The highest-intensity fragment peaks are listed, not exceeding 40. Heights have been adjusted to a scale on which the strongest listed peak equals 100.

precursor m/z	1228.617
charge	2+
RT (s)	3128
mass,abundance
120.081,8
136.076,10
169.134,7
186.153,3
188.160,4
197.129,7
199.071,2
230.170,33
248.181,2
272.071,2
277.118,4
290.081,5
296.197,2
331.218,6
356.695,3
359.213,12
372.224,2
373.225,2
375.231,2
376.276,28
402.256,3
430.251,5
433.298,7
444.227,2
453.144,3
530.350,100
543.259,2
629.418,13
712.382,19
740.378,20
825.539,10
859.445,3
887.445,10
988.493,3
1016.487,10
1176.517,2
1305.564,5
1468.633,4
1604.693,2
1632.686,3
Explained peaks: [(120.081, "immonium F"), (136.076, "immonium Y"), (169.134, "int(PV-CO)"), (197.129, "int(PV)"), (230.170, "tag ion"), (272.071, "int(EC[Carbamidomethyl]-H2O)"), (277.118, "int(FE)"), (290.081, "int(EC[Carbamidomethyl])"), (296.197, "int(PVV)"), (331.218, "a1"), (359.213, "b1"), (376.276, "y1"), (402.256, "a2"), (430.251, "b2"), (433.298, "y2"), (453.144, "int(C[Carbamidomethyl]EY)"), (530.350, "y3"), (629.418, "y4"), (712.382, "a6"), (740.378, "b6"), (825.539, "y6"), (859.445, "a7"), (887.445, "b7"), (988.493, "a8"), (1016.487, "b8"), (1176.517, "b9"), (1305.564, "b10"), (1468.633, "b11")]
Peptide call: [TMT6plex]-EAGD[Dehydrated]GVFEC[Carbamidomethyl]EYYPVVPGK[TMT6plex] - high
Modifications: a TMT 6/10/11-plex tag on the N-terminus, dehydration on D4, carbamidomethylation on C9 and a TMT 6/10/11-plex tag on K18 | Bond coverage: 13 of 17 | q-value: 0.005 | Neutral mass: 2455.219 Da | Order not fixed by the main ion series: G3-V6, P13-V14

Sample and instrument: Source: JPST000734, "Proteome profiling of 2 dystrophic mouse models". Species sampled: Mus musculus. Sample conditions: strain: C57BL/6 background; material: tibialis anterior muscle; health: mixed: healthy and Duchenne muscular dystrophy models; time: 80 weeks of age; multiplexed genotypes: wild type, mdx, mdx52 (3 mice each); fraction: IEF fraction 34. enzyme=trypsin. Instrument: Q Exactive; fragmentation: HCD.